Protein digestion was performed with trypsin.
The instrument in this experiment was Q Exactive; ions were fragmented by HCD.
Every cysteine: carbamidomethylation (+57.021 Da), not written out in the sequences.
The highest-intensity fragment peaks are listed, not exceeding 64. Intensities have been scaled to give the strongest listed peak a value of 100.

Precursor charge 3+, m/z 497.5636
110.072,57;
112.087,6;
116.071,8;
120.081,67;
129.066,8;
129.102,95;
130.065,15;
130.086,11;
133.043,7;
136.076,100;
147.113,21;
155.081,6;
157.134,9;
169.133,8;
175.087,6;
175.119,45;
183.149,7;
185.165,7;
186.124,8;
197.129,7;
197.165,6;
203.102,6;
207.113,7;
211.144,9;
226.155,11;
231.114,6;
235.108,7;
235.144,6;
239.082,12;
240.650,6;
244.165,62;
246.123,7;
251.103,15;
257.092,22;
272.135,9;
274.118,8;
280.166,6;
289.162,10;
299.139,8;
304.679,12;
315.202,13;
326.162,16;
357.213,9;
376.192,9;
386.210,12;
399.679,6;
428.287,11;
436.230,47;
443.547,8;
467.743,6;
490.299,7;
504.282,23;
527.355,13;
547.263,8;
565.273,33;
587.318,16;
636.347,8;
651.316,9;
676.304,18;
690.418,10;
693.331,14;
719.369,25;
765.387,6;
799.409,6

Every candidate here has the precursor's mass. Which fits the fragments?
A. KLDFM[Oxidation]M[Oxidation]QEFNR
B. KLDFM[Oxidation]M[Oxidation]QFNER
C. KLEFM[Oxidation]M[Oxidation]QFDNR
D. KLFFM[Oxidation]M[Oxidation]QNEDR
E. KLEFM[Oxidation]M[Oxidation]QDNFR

Answer A: KLDFM[Oxidation]M[Oxidation]QEFNR.

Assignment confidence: very high, 99%
Peak identities: Imm-R-NH3 (112.087); Imm-F (120.081); y1 (175.119); y2-NH3 (272.135); y2 (289.162); b5(2+) (326.162); b3 (357.213); b6(2+) (399.679); y3 (436.230); b4 (504.282); y4-H2O (547.263); y4 (565.273); b5-CH4SO (587.318); b5 (651.316); y5-NH3 (676.304); y5 (693.331)
Further peaks fit a co-eluting peptide: HKEIGAYYVLAPK, charge 3, m/z 496.95; its peaks: y1 (147.113); y2 (244.165); y3 (315.202); y4 (428.287); y5 (527.355); b6 (636.347); y6 (690.418); b7 (799.409)